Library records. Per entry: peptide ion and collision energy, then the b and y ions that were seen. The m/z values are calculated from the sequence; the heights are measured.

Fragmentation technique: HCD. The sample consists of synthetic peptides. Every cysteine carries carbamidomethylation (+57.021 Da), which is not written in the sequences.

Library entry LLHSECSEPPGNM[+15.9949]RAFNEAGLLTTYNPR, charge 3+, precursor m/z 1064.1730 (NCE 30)
272.172 12 y2
364.234 85 b3
451.266 22 b4
580.309 24 b5
740.340 15 b6
827.372 10 b7
864.457 11 y7
956.414 71 b8
1053.467 17 b9
1105.600 14 y10
1118.052 100 y20^2
1226.090 10 y22^2
1306.105 11 y23^2
1370.626 12 y24^2
1414.142 23 y25^2

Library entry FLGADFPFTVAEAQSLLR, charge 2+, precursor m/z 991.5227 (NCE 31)
175.119 6 y1
261.160 15 b2
288.203 1 y2
318.181 15 b3
389.218 2 b4
488.319 5 y4
504.245 12 b5
616.378 2 y5
651.314 5 b6
666.370 2 y12^2
687.415 13 y6
739.904 2 y13^2
816.457 12 y7
887.495 38 y8
986.563 16 y9
1087.611 19 y10
1234.679 11 y11
1331.732 100 y12
1478.800 9 y13
1593.827 7 y14
1721.886 4 y16

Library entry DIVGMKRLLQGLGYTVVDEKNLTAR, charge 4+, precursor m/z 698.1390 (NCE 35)
175.119 23 y1
229.118 100 b2
246.156 10 y2
287.669 1 y5^2
328.187 12 b3
347.204 25 y3
351.716 20 y6^2
382.216 1 y10^3
385.208 11 b4
400.726 2 b7^2
416.238 31 y7^2
457.268 1 b8^2
460.288 23 y4
473.751 16 y8^2
513.810 2 b9^2
516.249 2 b5
523.285 24 y9^2
572.820 9 y10^2
574.331 66 y5
577.839 5 b10^2
606.350 2 b11^2
615.354 1 b17^3
623.344 11 y11^2
626.342 1 y17^3
662.892 3 b12^2
691.403 6 b13^2
702.426 19 y6
704.875 4 y12^2
716.071 2 y19^3
733.386 10 y13^2
739.408 1 b20^3
758.769 4 y20^3
772.935 6 b14^2
777.423 1 b21^3
789.928 2 y14^2
800.445 2 b7
802.449 5 y21^3
818.439 5 y15^2
821.456 24 y22^3
823.458 12 b15^2
831.468 15 y7
848.800 5 b23^3
854.479 21 y23^3
872.993 4 b16^2
882.468 2 y16^2
913.529 2 b8
922.527 1 b17^2
946.495 30 y8
980.040 7 b18^2
1026.613 2 b9
1045.564 18 y9
1144.632 1 y10

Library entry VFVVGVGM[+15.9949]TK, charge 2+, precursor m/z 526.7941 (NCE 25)
147.113 1 y1
247.144 100 b2
248.160 1 y2
304.657 1 y6^2
346.213 54 b3
354.191 2 y7^2
395.196 2 y3
403.726 8 y8^2
445.281 7 b4
452.217 15 y4
477.260 4 y9^2
502.302 5 b5
551.286 8 y5
601.371 2 b6
608.307 69 y6
658.392 1 b7
707.376 55 y7
805.428 1 b8
806.444 49 y8
906.475 1 b9
953.512 4 y9

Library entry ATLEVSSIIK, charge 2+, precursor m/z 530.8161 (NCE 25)
147.113 11 y1
173.092 52 b2
260.197 7 y2
286.176 6 b3
323.710 1 y6^2
373.281 2 y3
388.232 1 y7^2
415.219 20 b4
444.774 69 y8^2
460.313 11 y4
495.298 13 y9^2
514.287 5 b5
547.345 47 y5
601.319 1 b6
646.413 90 y6
688.351 1 b7
775.456 100 y7
801.435 1 b8
888.540 77 y8
914.519 1 b9
989.588 3 y9

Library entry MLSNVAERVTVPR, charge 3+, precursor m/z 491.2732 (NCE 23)
175.119 1 y1
245.132 10 b2
272.172 1 y2
332.164 1 b3
364.232 1 y6^2
371.240 1 y3
428.754 1 y7^2
451.232 1 b8^2
464.272 7 y8^2
472.288 1 y4
513.806 3 y9^2
545.275 1 b5
570.828 7 y10^2
614.344 100 y11^2
670.886 30 y12^2